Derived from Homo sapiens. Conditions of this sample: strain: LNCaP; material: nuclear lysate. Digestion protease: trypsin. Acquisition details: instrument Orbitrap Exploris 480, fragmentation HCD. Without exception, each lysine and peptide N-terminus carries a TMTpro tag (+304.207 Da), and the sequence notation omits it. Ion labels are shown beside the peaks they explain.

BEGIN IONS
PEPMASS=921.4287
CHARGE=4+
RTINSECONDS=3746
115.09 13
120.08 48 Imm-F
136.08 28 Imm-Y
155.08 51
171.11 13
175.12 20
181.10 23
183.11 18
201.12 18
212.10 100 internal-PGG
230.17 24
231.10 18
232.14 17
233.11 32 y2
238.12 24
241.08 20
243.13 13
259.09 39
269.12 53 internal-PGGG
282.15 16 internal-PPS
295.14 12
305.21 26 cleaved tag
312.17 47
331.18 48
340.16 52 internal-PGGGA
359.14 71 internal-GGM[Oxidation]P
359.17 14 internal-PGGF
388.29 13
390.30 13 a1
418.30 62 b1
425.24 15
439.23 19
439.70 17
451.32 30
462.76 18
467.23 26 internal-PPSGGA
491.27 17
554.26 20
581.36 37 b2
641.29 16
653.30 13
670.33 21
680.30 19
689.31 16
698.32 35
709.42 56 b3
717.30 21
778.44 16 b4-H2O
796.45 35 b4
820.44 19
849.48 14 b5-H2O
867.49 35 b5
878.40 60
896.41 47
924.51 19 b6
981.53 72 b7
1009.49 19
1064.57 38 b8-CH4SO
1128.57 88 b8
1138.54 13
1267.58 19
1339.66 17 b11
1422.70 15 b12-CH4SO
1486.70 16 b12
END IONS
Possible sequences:
- LYQSAGGM[Oxidation]PGGM[Oxidation]PGGFPGGGAPPSGGASSGPTIEEVD: 0.90
Modifications: oxidation on M8 and oxidation on M12
Molecular formula: C151[13C]7H241N39[15N]2O56S2
Monoisotopic mass: 3681.6888 Da
Backbone bonds with an ion: 11 of 36
Protein match: Heat shock cognate 71 kDa protein (HSPA8, P11142)
Position in protein: 610-646
Organism: Homo sapiens
Residues whose order the peaks leave open: P9-G11, P13-E35, V36-D37